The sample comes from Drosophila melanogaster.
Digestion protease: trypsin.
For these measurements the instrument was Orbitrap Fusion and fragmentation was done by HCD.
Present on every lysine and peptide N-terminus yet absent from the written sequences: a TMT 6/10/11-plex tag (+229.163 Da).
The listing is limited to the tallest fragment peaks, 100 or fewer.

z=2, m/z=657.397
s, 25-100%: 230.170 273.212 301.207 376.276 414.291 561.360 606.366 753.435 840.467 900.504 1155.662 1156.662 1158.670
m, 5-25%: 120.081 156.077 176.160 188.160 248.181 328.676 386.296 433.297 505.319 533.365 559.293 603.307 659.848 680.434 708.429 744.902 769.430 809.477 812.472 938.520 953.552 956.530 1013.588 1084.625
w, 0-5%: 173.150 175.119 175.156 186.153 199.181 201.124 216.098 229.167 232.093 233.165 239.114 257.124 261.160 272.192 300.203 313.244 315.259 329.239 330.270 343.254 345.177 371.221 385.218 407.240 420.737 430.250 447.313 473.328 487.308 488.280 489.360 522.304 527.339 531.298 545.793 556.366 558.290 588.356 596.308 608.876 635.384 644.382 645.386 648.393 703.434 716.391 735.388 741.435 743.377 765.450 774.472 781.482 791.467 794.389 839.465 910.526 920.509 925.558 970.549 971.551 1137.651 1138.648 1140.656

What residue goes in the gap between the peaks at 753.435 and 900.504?
Between the peaks lies a gap of 147.069, matching phenylalanine (F), for which the residue mass is 147.068.

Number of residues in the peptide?
Residues: 7.

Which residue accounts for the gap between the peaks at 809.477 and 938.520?
Difference 129.043, in line with glutamate (E) (residue mass 129.043).

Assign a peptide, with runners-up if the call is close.
ALFFTEK
Est. probability: 99%

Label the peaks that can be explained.
376.276 [y1]; 505.319 [y2]; 606.366 [y3]; 753.435 [y4]; 900.504 [y5]; 1013.588 [y6]; 301.207 [b1]; 414.291 [b2]; 561.360 [b3]; 708.429 [b4]; 809.477 [b5]; 938.520 [b6]; 487.308 [y2-H2O]; 588.356 [y3-H2O]; 791.467 [b5-H2O]; 920.509 [b6-H2O]; 273.212 [a1]; 386.296 [a2]; 533.365 [a3]; 680.434 [a4]; 781.482 [a5]; 910.526 [a6]; 648.393 [prec-H2O(2+)]; 233.165 [internal LF-CO]; 261.160 [internal LF]; 120.081 [Imm-F]; 230.170 [whole tag]

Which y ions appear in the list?
y1, y2, y3, y4, y5 and y6.

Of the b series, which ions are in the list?
b1, b2, b3, b4, b5 and b6.

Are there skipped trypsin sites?
No missed sites.